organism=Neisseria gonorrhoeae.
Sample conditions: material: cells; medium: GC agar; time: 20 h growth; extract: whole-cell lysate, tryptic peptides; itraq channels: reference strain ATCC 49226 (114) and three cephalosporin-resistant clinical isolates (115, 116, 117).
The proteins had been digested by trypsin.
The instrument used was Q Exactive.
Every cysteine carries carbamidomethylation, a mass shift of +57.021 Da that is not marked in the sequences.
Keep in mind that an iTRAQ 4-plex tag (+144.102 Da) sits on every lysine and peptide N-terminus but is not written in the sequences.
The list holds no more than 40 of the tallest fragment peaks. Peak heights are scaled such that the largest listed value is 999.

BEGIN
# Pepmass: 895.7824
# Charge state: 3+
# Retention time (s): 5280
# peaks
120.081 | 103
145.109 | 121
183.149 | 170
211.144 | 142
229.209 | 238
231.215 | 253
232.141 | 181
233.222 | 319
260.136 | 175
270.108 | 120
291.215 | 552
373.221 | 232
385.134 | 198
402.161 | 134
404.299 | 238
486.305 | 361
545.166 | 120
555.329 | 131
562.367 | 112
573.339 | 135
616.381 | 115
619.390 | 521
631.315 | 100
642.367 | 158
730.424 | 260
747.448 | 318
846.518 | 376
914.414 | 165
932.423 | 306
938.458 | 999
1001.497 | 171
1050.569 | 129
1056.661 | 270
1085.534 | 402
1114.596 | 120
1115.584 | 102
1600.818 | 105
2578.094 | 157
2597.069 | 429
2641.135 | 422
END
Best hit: DLLSSYDFPGDDCPIVQGSALK (confident, 99%)
PTMs: only the fixed ones; Elemental formula: C113[13C]6H185N27[15N]2O39S; Precursor error: +0.2 ppm; Bonds covered: 13 of 21; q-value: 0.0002
Peak annotations: 938.458 is b7; 291.215 is y1; 619.390 is y5; 1085.534 is b8; 846.518 is y7; 486.305 is b3; 747.448 is y6; 1056.661 is y9; 730.424 is y6-NH3; 404.299 is y2; 373.221 is b2; 385.134 is PGDD internal; 232.141 is a1; 260.136 is b1; 183.149 is PI-CO internal; 211.144 is PI internal; 573.339 is b4; 555.329 is b4-H2O; 145.109 is whole tag; 545.166 is PGDDC internal; 270.108 is PGD internal; 562.367 is y4; 1600.818 is y14; 120.081 is imm F